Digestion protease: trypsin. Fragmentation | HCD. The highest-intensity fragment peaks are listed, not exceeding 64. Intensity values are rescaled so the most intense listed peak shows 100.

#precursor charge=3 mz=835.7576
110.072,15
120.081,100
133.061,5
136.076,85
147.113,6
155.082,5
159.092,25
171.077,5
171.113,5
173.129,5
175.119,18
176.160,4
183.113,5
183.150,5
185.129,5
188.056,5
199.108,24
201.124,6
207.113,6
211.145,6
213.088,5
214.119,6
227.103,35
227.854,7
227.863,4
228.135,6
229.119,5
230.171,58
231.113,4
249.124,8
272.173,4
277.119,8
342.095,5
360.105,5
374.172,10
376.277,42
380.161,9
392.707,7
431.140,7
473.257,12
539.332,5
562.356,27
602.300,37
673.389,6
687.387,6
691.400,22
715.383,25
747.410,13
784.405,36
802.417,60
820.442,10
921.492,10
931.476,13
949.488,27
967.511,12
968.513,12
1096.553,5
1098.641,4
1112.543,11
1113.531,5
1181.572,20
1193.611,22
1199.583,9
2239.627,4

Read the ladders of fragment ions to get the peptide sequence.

Precursor m/z 835.7576 at 3+ works out to 2504.251 Da neutral mass.

y series (read from the C-terminus; start 19.018, water plus a proton):
y1 376.277: +357.259 = K(+229.16)
y2 562.356: +186.079 = W
y3 691.400: +129.044 = E
y4 820.442: +129.042 = E
y5 967.511: +147.069 = F
y6 1096.553: +129.042 = E
y7 1193.611: +97.058 = P
Step from the last y ion to MH+: 1311.65 = a stretch that the mass alone does not identify

The b series goes from the N-terminus, and its starting value is a proton (1.007):
b2 473.257: +472.250 = a gap, perhaps D + Q, or E + N, or G + W, after taking off the terminal +229.16
b3 602.300: +129.043 = E
b4 715.383: +113.083 = L/I
b5 802.417: +87.034 = S
b6 949.488: +147.071 = F
b7 1112.543: +163.055 = Y
b8 1199.583: +87.040 = S

Between the cleavages of b 1199.583 and y 1193.611, by the precursor mass: 113.07 = L/I

Result: <gap 472.250>ELSFYSLPEFEEWK[TMT6plex], incomplete where a mass is shown. L = Leu or Ile.

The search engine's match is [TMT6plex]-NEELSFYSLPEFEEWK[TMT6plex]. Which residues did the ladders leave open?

The gap of 472.250 is [TMT6plex]-NE, calculated 472.248.
Calculated mass 2504.252 Da; observed 2504.251 Da.

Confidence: confident, 99%
Interpreted peaks:
ion	m/z
imm F	120.08
imm Y	136.08
imm W	159.09
int(LS-CO)	173.13
int(LS-H2O)	183.11
int(LP-CO)	183.15
int(PE-CO)	199.11
int(LS)	201.12
int(LP)	211.15
int(PE)	227.10
intact tag	230.17
int(EF-CO)	249.12
int(EF)	277.12
int(PEF)	374.17
y1	376.28
b2	473.26
y2	562.36
b3	602.30
y3-H2O	673.39
a4	687.39
y3	691.40
b4	715.38
b5-H2O	784.41
b5	802.42
y4	820.44
a6	921.49
b6-H2O	931.48
b6	949.49
y5	967.51
y5 isotope	968.51
y6	1096.55
b7	1112.54
b8-H2O	1181.57
y7	1193.61
b8	1199.58